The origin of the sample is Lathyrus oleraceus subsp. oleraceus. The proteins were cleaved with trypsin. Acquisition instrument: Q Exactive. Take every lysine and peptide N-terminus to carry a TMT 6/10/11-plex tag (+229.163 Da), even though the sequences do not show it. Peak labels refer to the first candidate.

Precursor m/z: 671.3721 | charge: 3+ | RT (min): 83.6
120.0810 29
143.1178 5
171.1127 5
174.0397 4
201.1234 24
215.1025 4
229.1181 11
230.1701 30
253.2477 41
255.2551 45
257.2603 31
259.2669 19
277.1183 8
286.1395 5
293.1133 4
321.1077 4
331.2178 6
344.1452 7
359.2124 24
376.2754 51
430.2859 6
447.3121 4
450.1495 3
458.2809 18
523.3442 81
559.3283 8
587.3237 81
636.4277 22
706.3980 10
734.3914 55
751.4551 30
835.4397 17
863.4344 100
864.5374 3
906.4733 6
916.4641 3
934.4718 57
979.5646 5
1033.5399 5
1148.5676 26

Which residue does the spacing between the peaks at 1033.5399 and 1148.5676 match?
The spacing comes out at 115.0277. That corresponds to aspartate (D), residue mass 115.0269.

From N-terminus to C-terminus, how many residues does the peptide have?
13 residues.

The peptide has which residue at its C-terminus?
K (lysine).

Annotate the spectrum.
  376.28 y1
  523.34 y2
  636.43 y3
  751.46 y4
  864.54 y5
  979.56 y6
  359.21 b1
  458.28 b2
  587.32 b3
  734.39 b4
  863.43 b5
  934.47 b6
  1033.54 b7
  1148.57 b8
  916.46 b6-H2O
  331.22 a1
  430.29 a2
  559.33 a3
  706.40 a4
  835.44 a5
  906.47 a6
  143.12 AV-CO internal
  171.11 AV internal
  201.12 VE-CO internal
  215.10 VD internal
  229.12 VE internal
  277.12 EF internal
  286.14 AVD internal
  344.15 DID internal
  120.08 immonium F
  230.17 whole tag

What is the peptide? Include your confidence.
- EVEFEAVDIDIFK, 99%

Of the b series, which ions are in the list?
b1, b2, b3, b4, b5, b6, b7 and b8.

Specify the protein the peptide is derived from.
glutathione transferase (KIW84_055426, A0A9D5AFS8, Pisum sativum), residues 24 to 36.